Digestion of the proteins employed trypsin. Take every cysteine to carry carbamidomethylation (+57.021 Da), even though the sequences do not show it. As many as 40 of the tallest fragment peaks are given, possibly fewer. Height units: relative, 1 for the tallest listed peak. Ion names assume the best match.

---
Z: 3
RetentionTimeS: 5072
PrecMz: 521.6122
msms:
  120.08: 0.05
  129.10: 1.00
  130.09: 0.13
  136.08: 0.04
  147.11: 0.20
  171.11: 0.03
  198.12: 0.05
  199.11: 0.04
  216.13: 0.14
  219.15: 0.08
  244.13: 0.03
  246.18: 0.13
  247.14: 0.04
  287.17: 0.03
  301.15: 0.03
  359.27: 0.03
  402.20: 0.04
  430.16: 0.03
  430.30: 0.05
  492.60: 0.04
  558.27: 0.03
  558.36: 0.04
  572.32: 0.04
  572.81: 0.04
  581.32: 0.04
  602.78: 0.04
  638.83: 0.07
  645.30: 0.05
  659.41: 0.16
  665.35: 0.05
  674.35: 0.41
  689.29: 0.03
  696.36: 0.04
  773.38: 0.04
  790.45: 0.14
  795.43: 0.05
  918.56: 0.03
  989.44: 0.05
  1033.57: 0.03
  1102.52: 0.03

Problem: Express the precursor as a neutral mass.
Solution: Take the m/z, subtract 1.00728, multiply what remains by 3, and you get 1561.815 Da.

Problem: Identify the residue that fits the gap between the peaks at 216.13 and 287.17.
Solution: Peak-to-peak difference 71.04; matches alanine (A), residue mass 71.04.

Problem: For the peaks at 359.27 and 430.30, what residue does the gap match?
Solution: That is a gap of 71.03, so it matches alanine (A) (residue mass 71.04).

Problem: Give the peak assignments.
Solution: y1-18 = 129.10, y1-17 = 130.09, y1 = 147.11, b2-18 = 198.12, b2-17 = 199.11, b2 = 216.13, DK internal = 244.13, y2 = 246.18, b3 = 287.17, TQA internal = 301.15, y3 = 359.27, b4 = 402.20, ADQD internal = 430.16, y4 = 430.30, y13(3+) = 492.60, y5 = 558.36, y10-18(2+) = 572.32, y10-17(2+) = 572.81, y10(2+) = 581.32, b11(2+) = 602.78, y11(2+) = 638.83, y6 = 659.41, y12-18(2+) = 665.35, y12(2+) = 674.35, b7 = 773.38, y7 = 790.45, y9 = 1033.57

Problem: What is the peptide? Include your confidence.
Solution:
  SKADQDKMTQALVK (prob. 0.99)